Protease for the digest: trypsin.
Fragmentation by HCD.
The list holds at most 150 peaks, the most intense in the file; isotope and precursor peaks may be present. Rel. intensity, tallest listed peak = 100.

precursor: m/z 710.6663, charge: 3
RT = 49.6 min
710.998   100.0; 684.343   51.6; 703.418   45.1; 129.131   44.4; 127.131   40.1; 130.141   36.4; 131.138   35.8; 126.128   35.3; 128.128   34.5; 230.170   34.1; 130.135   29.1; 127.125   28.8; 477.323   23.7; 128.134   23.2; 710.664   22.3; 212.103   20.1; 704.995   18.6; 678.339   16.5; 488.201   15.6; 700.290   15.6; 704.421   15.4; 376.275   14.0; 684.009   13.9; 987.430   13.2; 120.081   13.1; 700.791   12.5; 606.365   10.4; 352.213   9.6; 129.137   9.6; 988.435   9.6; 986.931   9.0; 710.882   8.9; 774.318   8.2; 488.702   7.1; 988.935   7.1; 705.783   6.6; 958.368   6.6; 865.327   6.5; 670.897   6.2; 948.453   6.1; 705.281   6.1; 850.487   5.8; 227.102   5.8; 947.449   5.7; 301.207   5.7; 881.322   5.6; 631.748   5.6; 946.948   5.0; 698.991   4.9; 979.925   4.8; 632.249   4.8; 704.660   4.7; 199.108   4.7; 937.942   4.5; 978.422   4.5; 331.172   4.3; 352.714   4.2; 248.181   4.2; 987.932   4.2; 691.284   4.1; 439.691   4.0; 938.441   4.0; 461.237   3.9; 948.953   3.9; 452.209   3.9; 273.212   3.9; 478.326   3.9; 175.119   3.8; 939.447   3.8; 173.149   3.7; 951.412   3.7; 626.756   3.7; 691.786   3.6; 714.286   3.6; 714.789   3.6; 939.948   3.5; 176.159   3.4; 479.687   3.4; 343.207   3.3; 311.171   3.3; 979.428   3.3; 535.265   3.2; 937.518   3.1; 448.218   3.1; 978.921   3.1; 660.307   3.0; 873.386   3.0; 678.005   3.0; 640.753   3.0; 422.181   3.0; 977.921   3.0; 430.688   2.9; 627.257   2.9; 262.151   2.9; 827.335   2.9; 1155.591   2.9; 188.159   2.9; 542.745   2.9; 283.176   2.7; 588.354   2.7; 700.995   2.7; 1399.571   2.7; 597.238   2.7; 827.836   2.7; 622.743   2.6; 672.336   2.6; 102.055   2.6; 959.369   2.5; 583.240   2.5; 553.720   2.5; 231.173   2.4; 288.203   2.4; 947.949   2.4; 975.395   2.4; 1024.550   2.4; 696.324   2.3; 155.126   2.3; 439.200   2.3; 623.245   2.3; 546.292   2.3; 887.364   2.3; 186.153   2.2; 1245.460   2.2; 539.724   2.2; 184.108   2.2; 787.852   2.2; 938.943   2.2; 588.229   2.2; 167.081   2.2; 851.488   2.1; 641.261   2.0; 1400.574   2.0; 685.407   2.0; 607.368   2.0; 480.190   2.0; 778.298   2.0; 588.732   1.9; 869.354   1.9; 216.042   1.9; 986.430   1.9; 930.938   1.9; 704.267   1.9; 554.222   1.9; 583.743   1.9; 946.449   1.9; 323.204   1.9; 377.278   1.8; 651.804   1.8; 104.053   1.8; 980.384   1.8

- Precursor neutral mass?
  M = (m/z − 1.00728) × 3 = 2128.977 Da.

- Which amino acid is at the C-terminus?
  Lysine, written K.

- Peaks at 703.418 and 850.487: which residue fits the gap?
  The difference is 147.069, which corresponds to phenylalanine (F), residue mass 147.068.

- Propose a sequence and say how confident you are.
  (tmt)-AC(cam)Y(ph)RDMSSFPETK(tmt)
Probability correct: 99%

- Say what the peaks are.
  imm(E)	102.06
imm(M)	104.05
imm(F)	120.08
tag reporter	126.13
tag reporter	127.13
tag reporter	127.13
tag reporter	128.13
tag reporter	128.13
tag reporter	129.13
tag reporter	129.14
tag reporter	130.14
tag reporter	130.14
tag reporter	131.14
internal PE-CO	199.11
imm(Y(ph))	216.04
internal PE	227.10
tag ion	230.17
tag ion isotope	231.17
a1	273.21
b1	301.21
y4-H2O++	343.21
y4++	352.21
y4++ isotope	352.71
y1	376.28
y1 isotope	377.28
b4++	430.69
b2	461.24
y2	477.32
y2 isotope	478.33
b5-NH3++	479.69
b5-NH3++ isotope	480.19
b5++	488.20
b5++ isotope	488.70
b6++	553.72
b6++ isotope	554.22
b7-H2O++	588.23
y3-H2O	588.35
b7-H2O++ isotope	588.73
b7++	597.24
y3	606.37
y3 isotope	607.37
b8-H2O++	631.75
b8-H2O++ isotope	632.25
b8++	640.75
b8++ isotope	641.26
parent-H3PO4+++	678.01
y4-H2O	685.41
y4	703.42
b3	704.27
y4 isotope	704.42
parent-H2O+++	704.66
parent-NH3+++	705.00
b9-H2O++	705.28
b9-H2O++ isotope	705.78
parent+++	710.66
b9++	714.29
b9++ isotope	714.79
b11++	827.34
b11++ isotope	827.84
y5	850.49
y5 isotope	851.49
b12-NH3++	869.35
y6	937.52
b5-NH3	958.37
b5-NH3 isotope	959.37
b5	975.40
y7	1024.55
y8	1155.59